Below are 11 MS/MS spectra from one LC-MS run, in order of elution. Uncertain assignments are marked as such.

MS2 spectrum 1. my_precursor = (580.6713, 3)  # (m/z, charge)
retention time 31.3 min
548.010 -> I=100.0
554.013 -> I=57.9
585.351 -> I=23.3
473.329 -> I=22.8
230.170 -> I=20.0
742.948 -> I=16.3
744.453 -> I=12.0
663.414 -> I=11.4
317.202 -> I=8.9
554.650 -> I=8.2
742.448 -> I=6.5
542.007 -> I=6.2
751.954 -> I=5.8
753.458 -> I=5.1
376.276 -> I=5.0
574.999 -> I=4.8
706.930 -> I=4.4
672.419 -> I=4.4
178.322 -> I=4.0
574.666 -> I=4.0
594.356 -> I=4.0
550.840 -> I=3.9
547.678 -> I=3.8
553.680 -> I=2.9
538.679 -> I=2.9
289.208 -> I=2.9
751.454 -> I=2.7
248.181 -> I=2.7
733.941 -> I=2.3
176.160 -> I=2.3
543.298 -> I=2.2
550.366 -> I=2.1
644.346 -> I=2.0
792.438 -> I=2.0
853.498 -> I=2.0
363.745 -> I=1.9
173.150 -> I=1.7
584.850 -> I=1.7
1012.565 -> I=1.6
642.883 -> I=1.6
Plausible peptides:
1. [TMT6plex]-SPETVK[TMT6plex]S[Phospho]PK[TMT6plex] [probable, 95%]
Mods: a TMT 6/10/11-plex tag on the N-terminus, a TMT 6/10/11-plex tag on K6, phosphorylation on S7 and a TMT 6/10/11-plex tag on K9; Error: +4.7 ppm; Protein match: Titin (Ttn, A2ASS6); Taxon: Mus musculus; Precursor neutral mass: 1738.992 Da; Order taken from the database: P2-E3, V5-K6
Ion assignments: cleaved tag = 230.170, a1 = 289.208, b1 = 317.202, y1 = 376.276, y2 = 473.329, b3 = 543.298, prec-H3PO4+++ = 548.010, y6-H3PO4++ = 550.366, b6++ = 550.840, prec-H2O+++ = 574.666, prec-NH3+++ = 574.999, b7-H3PO4++ = 585.351, b4 = 644.346, y8-H3PO4++ = 663.414

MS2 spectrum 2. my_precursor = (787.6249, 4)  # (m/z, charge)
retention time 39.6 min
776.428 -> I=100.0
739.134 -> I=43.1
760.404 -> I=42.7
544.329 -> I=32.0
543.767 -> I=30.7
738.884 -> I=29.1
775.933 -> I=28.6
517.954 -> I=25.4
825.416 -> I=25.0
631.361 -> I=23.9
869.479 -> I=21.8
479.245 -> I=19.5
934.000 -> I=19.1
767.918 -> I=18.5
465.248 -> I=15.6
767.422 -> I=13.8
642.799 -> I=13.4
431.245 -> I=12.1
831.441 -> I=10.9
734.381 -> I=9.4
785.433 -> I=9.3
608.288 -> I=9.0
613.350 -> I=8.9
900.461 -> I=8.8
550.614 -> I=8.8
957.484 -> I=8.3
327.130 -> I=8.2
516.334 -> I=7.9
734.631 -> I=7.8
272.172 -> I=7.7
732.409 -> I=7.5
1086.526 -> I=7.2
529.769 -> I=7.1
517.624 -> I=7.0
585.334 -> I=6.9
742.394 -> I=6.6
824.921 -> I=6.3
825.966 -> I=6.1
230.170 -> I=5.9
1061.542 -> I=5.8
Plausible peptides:
1. [TMT6plex]-GGSISEAS[Phospho]GEESVPLGDRGS[Phospho]QEK[TMT6plex]PR [probable, 90%]
Mods: a TMT 6/10/11-plex tag on the N-terminus, phosphorylation on S8, phosphorylation on S20 and a TMT 6/10/11-plex tag on K23; Error: +0.5 ppm; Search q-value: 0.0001; Protein match: Junctional sarcoplasmic reticulum protein 1 (Jsrp1, Q3MI48); Taxon: Mus musculus; Precursor neutral mass: 3146.470 Da; Order taken from the database: G1-S3, S8-V13, P14-K23, P24-R25
Ion assignments: cleaved tag = 230.170, y2 = 272.172, b3 = 431.245, a4 = 516.334, b4 = 544.329, b5-H2O = 613.350, b5 = 631.361, a6 = 732.409, b6-H2O = 742.394, b6 = 760.404, y12-H3PO4++ = 775.933, y12++ = 824.921, b7 = 831.441, b8-H3PO4 = 900.461, b9-H3PO4 = 957.484, b10-H3PO4 = 1086.526

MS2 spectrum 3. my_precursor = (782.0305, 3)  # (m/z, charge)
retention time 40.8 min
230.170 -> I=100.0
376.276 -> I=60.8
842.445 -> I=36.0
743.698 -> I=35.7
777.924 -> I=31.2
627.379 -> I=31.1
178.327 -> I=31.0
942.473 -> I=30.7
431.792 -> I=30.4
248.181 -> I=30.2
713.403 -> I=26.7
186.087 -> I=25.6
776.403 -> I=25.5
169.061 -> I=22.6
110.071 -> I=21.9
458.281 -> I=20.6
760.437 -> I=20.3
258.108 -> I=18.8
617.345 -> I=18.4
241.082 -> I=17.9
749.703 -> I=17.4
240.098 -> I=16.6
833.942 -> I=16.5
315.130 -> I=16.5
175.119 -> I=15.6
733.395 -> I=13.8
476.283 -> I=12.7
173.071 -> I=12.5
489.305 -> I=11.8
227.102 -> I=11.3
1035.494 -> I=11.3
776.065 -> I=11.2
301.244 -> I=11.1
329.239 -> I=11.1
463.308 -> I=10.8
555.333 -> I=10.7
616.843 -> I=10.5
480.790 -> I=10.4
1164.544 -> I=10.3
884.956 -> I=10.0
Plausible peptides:
1. [TMT6plex]-VEPPHS[Phospho]SHEDLTDDLSTR [possible, 55%]
2. [TMT6plex]-VEPPHSS[Phospho]HEDLTDDLSTR [unlikely, 35%]
Protein match: Transmembrane protein 94 (Tmem94, Q7TSH8); Taxon: Mus musculus; Precursor neutral mass: 2343.070 Da
Ion assignments, assuming the first: imm. H = 110.071, y1 = 175.119, cleaved tag = 230.170, a1 = 301.244, b1 = 329.239, b2 = 458.281, y4 = 476.283, b3 = 555.333, y9 = 1035.494, y10 = 1164.544

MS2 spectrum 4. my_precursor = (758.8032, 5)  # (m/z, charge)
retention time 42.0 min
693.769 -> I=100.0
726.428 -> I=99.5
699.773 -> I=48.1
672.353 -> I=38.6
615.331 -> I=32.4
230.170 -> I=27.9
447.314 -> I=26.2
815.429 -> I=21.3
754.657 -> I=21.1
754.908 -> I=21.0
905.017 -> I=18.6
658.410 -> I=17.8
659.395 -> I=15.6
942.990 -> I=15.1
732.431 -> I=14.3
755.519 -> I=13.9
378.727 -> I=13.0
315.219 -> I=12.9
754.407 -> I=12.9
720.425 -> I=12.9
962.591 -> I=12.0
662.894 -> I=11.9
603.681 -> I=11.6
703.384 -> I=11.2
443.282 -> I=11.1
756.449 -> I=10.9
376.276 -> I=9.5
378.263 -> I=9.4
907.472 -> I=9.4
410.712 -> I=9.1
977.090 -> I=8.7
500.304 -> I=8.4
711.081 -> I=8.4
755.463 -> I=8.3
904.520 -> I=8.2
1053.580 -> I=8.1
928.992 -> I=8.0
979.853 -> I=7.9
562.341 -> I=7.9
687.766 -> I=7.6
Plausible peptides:
1. [TMT6plex]-AAAGDGPSASEK[TMT6plex]EPSAPATEK[TMT6plex]DLS[Phospho]PPNAK[TMT6plex] [probable, 85%]
2. none of these [unlikely, 15%]
Mods: a TMT 6/10/11-plex tag on the N-terminus, a TMT 6/10/11-plex tag on K12, a TMT 6/10/11-plex tag on K21, phosphorylation on S24 and a TMT 6/10/11-plex tag on K29; Error: +4.0 ppm; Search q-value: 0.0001; Protein match: Myosin light chain kinase 2, skeletal/cardiac muscle (Mylk2, Q8VCR8); Taxon: Mus musculus; Precursor neutral mass: 3788.980 Da; Order taken from the database: A1-A3, P7-E13, P14-S15, P17-S24, P26-N27
Ion assignments: cleaved tag = 230.170, y1 = 376.276, b3 = 443.282, y2 = 447.314, b4 = 500.304, b5 = 615.331, y4 = 658.410, internal ATEK[TMT6plex] = 659.395, b6 = 672.353, internal SEK[TMT6plex]E = 703.384, y5 = 755.463, internal PATEK[TMT6plex] = 756.449, b13++ = 815.429, y13-H3PO4++ = 904.520, b15++ = 907.472, b16++ = 942.990

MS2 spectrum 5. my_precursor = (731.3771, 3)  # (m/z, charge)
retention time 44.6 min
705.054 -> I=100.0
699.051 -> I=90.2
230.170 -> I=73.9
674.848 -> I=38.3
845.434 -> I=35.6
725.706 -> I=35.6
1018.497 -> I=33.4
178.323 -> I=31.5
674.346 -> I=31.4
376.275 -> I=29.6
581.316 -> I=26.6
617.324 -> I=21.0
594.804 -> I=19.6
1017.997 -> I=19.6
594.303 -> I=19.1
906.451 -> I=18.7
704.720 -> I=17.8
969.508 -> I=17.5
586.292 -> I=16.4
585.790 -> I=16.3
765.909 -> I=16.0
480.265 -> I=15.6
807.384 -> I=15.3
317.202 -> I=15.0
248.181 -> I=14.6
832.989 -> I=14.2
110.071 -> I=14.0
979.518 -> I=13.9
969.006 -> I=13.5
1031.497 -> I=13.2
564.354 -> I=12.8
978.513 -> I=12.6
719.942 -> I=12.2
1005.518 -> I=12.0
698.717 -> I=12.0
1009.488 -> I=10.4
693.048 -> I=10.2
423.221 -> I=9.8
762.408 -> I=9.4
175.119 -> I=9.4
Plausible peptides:
1. [TMT6plex]-SYHIDADRVVY[Phospho]STK[TMT6plex] [confident, 99%]
Mods: a TMT 6/10/11-plex tag on the N-terminus, phosphorylation on Y11 and a TMT 6/10/11-plex tag on K14; Error: +0.7 ppm; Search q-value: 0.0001; Protein match: AMP deaminase 1 (Ampd1, Q3V1D3); Taxon: Mus musculus; Precursor neutral mass: 2191.109 Da; Order taken from the database: I4-D5, A6-D7, S12-T13
Ion assignments: imm. H = 110.071, cleaved tag = 230.170, b1 = 317.202, y1 = 376.275, b5++ = 423.221, b2 = 480.265, y3 = 564.354, y7++ = 581.316, b8-NH3++ = 585.790, b8-NH3++ iso1 = 586.292, b8++ = 594.303, b8++ iso1 = 594.804, b3 = 617.324, y9++ = 674.346, y9++ iso1 = 674.848, prec-H3PO4+++ = 698.717, prec-NH3+++ = 725.706, y4 = 807.384, b5 = 845.434, y5 = 906.451, y6 = 1005.518, b7 = 1031.497

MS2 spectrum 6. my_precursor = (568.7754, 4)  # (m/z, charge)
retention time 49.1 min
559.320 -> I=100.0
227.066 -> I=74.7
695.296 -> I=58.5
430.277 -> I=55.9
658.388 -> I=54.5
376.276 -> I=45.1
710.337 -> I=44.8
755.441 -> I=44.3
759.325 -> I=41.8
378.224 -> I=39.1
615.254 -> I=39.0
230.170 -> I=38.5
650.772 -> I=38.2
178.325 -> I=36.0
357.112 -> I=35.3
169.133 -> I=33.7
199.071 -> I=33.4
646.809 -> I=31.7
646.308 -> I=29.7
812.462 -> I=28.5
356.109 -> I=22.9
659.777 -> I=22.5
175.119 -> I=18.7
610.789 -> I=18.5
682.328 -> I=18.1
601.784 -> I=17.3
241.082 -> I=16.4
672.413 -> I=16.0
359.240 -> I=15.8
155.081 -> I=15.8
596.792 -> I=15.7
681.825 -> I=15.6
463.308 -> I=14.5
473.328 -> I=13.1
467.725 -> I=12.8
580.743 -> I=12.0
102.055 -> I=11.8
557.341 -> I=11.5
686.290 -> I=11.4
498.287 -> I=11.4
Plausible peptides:
1. [TMT6plex]-S[Phospho]C[Methylthio]VSRGSAGSAAAGPVEAAIR [likely, 70%]
2. [TMT6plex]-SC[Methylthio]VSRGS[Phospho]AGSAAAGPVEAAIR [unlikely, 15%]
3. [TMT6plex]-SC[Methylthio]VS[Phospho]RGSAGSAAAGPVEAAIR [unlikely, 10%]
Protein match: BolA-like protein 1 (Bola1, Q9D8S9); Taxon: Mus musculus; Precursor neutral mass: 2271.072 Da
Ion assignments, assuming the first: imm. E = 102.055, internal GP = 155.081, y1 = 175.119, cleaved tag = 230.170, y3 = 359.240, y7++ = 378.224, y4 = 430.277, b7-H3PO4++ = 467.725, y5 = 559.320, b9++ = 580.743, b11-H3PO4++ = 610.789, b10-H2O++ = 615.254, b12-H3PO4++ = 646.308, b12-H3PO4++ iso1 = 646.809, b11-H2O++ = 650.772, y6 = 658.388, b11++ = 659.777, b13-H3PO4++ = 681.825, b13-H3PO4++ iso1 = 682.328, b12-H2O++ = 686.290, b12++ = 695.296, b14-H3PO4++ = 710.337, y7 = 755.441, b14++ = 759.325, y8 = 812.462

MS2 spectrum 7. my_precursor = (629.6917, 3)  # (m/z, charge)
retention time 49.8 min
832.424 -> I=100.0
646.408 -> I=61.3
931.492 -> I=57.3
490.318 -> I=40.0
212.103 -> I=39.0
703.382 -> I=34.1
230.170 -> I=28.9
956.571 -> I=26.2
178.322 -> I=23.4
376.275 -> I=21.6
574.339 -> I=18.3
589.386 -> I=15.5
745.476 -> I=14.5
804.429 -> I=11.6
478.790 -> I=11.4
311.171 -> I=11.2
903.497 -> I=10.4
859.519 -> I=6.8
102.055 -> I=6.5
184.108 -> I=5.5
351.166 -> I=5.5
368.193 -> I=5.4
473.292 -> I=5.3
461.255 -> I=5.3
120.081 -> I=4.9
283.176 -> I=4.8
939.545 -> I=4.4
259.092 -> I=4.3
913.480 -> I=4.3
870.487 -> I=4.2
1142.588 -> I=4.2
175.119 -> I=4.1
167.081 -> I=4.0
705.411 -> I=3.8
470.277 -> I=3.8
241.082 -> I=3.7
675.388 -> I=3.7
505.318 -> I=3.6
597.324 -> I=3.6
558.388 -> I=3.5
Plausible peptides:
1. [TMT6plex]-SGSLEEVPNVGVNK[TMT6plex] [confident, 99%]
Mods: a TMT 6/10/11-plex tag on the N-terminus and a TMT 6/10/11-plex tag on K14; Error: +0.9 ppm; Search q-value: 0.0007; Protein match: Biliverdin reductase A (Blvra, Q9CY64); Taxon: Mus musculus; Precursor neutral mass: 1886.053 Da; Order taken from the database: S1-S3
Ion assignments: imm. E = 102.055, internal PN-CO = 184.108, internal PN = 212.103, cleaved tag = 230.170, internal EE-H2O = 241.082, internal EE = 259.092, internal VPN = 311.171, internal PNVG = 368.193, y1 = 376.275, b3 = 461.255, y7-NH3++ = 470.277, y2-NH3 = 473.292, y7++ = 478.790, y2 = 490.318, b4 = 574.339, y3 = 589.386, y4 = 646.408, a5 = 675.388, b5 = 703.382, y5 = 745.476, a6 = 804.429, b6 = 832.424, y6 = 859.519, a7 = 903.497, b7-H2O = 913.480, b7 = 931.492, y7-NH3 = 939.545, y7 = 956.571, b9 = 1142.588

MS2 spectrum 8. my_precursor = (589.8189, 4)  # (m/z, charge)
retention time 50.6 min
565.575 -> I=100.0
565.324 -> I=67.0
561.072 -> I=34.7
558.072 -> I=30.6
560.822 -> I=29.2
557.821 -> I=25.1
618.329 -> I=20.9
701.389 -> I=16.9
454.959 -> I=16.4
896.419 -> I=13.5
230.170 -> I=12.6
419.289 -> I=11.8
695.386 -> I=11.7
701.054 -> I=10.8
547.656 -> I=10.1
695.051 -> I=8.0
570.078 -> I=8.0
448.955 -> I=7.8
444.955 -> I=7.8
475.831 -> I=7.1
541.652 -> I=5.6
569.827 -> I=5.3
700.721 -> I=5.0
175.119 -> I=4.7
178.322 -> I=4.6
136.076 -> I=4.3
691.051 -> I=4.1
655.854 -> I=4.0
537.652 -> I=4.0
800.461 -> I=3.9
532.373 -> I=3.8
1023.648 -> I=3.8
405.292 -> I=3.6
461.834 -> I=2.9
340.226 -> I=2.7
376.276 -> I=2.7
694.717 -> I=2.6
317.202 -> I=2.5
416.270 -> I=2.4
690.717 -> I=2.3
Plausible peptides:
1. [TMT6plex]-SVSDYDGK[TMT6plex]LSS[Phospho]FK[TMT6plex]R [possible, 50%]
2. [TMT6plex]-SVSDYDGK[TMT6plex]LS[Phospho]SFK[TMT6plex]R [possible, 45%]
Protein match: Protein disulfide-isomerase (P4hb, P09103); Taxon: Mus musculus; Precursor neutral mass: 2355.246 Da
Ion assignments, assuming the first: imm. Y = 136.076, y1 = 175.119, cleaved tag = 230.170, b1 = 317.202, y3++ = 340.226, b2 = 416.270, y2 = 532.373, prec-H3PO4++++ = 565.324, prec-H3PO4++++ iso1 = 565.575, b4 = 618.329, b8++ = 655.854, b6 = 896.419

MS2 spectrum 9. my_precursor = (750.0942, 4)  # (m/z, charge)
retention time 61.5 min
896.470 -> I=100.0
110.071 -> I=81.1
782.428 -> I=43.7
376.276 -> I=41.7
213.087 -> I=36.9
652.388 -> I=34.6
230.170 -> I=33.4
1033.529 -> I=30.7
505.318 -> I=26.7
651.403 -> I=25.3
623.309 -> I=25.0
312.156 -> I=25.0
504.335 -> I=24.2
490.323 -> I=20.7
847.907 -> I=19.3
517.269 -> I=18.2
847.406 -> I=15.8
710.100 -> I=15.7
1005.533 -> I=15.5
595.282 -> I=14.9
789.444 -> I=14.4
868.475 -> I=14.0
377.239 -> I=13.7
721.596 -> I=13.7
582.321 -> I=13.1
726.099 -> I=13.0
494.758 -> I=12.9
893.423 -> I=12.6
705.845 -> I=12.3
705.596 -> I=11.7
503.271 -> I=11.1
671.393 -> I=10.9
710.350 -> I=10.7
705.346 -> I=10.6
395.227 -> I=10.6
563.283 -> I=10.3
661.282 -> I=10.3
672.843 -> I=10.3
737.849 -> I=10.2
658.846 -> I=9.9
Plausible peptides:
1. [TMT6plex]-FIYENHPDVFSDSS[Phospho]M[Oxidation]DHFQK[TMT6plex] [possible, 40%]
2. [TMT6plex]-FIYENHPDVFSDS[Phospho]SM[Oxidation]DHFQK[TMT6plex] [possible, 40%]
3. [TMT6plex]-FIYENHPDVFS[Phospho]DSSM[Oxidation]DHFQK[TMT6plex] [unlikely, 15%]
Protein match: Myozenin-1 (Myoz1, Q9JK37); Taxon: Mus musculus; Precursor neutral mass: 2996.348 Da
Ion assignments, assuming the first: imm. H = 110.071, internal PD = 213.087, cleaved tag = 230.170, internal PDV = 312.156, y1 = 376.276, b1 = 377.239, b2 = 490.323, y2 = 504.335, b6++ = 517.269, b8++ = 623.309, y3 = 651.403, internal PDVFSD = 661.282, b9++ = 672.843, b4 = 782.428, b12++ = 847.406, b12++ iso1 = 847.907, a5 = 868.475, b5 = 896.470, a6 = 1005.533, b6 = 1033.529

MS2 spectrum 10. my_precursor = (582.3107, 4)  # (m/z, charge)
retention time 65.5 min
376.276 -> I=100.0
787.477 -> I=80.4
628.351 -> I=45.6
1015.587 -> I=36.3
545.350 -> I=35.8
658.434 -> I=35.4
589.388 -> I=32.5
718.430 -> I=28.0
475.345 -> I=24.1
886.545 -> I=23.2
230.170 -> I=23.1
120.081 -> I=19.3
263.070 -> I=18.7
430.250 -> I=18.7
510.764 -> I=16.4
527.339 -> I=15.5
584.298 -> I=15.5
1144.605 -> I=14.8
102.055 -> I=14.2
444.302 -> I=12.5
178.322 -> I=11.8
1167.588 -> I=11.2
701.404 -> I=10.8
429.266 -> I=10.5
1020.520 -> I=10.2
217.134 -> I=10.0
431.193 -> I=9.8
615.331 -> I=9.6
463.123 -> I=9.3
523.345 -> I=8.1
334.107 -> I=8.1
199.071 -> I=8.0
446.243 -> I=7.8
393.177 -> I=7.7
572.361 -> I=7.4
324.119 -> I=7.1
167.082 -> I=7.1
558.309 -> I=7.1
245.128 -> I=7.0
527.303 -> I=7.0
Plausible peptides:
1. [TMT6plex]-TITLEVEPS[Phospho]DTIENVK[TMT6plex] [likely, 65%]
2. [TMT6plex]-TITLEVEPSDT[Phospho]IENVK[TMT6plex] [unlikely, 35%]
Precursor neutral mass: 2325.214 Da
Ion assignments, assuming the first: imm. E = 102.055, cleaved tag = 230.170, y1 = 376.276, b2 = 444.302, y2 = 475.345, b3-H2O = 527.339, b3 = 545.350, y3-NH3 = 572.361, y3 = 589.388, b4 = 658.434, y4-NH3 = 701.404, y4 = 718.430, b5 = 787.477, b6 = 886.545, b7 = 1015.587

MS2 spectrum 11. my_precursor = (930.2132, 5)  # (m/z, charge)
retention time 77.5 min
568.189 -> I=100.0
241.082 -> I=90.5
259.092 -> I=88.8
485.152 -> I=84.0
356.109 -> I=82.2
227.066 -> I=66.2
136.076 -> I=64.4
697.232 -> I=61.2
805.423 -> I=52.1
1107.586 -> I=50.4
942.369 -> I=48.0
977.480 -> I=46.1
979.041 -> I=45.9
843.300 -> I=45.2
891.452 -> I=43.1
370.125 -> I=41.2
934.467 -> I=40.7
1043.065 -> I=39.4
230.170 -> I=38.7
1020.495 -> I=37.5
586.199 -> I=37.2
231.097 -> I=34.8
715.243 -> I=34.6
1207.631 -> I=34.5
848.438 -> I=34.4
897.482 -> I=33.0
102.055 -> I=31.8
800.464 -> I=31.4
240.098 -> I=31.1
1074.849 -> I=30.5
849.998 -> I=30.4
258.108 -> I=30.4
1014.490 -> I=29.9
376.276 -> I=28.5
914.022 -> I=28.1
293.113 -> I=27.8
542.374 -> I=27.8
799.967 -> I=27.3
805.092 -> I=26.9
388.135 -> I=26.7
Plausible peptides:
1. [Acetyl]-S[Phospho]DEETEQVEEQYEEEEEAQEEEEVQEEEK[TMT6plex]PRPK[TMT6plex] [probable, 90%]
Mods: acetylation on the N-terminus, phosphorylation on S1, a TMT 6/10/11-plex tag on K29 and a TMT 6/10/11-plex tag on K33; Error: +3.7 ppm; Protein match: Isoform B2e17 of Troponin T, fast skeletal muscle (Tnnt3, Q9QZ47-8); Taxon: Mus musculus; Precursor neutral mass: 4646.030 Da; Order taken from the database: S1-E17, A18-Q19, E23-V24, Q25-E28, K29-P32
Ion assignments: imm. E = 102.055, imm. Y = 136.076, b2-H3PO4 = 227.066, cleaved tag = 230.170, b3-H3PO4 = 356.109, internal EEE-H2O = 370.125, y1 = 376.276, internal EEE = 388.135, b4-H3PO4 = 485.152, y5++ = 542.374, b5-H3PO4 = 586.199, b6-H3PO4 = 715.243, y9++ = 799.967, y9++ iso1 = 800.464, y16+++ = 805.092, y16+++ iso1 = 805.423, b7-H3PO4 = 843.300, y11++ = 914.022, b8-H3PO4 = 942.369, y13++ = 1043.065, y14++ = 1107.586

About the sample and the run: The biological material was derived from Mus musculus. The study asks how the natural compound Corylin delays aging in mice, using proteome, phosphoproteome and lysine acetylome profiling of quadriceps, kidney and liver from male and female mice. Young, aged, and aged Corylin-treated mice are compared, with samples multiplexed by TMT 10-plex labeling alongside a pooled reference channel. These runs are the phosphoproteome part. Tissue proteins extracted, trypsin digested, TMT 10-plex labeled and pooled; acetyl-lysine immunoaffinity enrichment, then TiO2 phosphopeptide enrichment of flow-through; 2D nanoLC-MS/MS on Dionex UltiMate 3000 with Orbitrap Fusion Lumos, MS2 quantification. Sample details: strain: C57BL/6J; material: quadriceps muscle; extract: TiO2 phosphopeptide enrichment (acetyl-lysine flow-through); sex: male; mixed groups: young, aged, aged + Corylin, pooled reference. The enzyme used for digestion was trypsin. For these measurements the instrument was Orbitrap Fusion Lumos.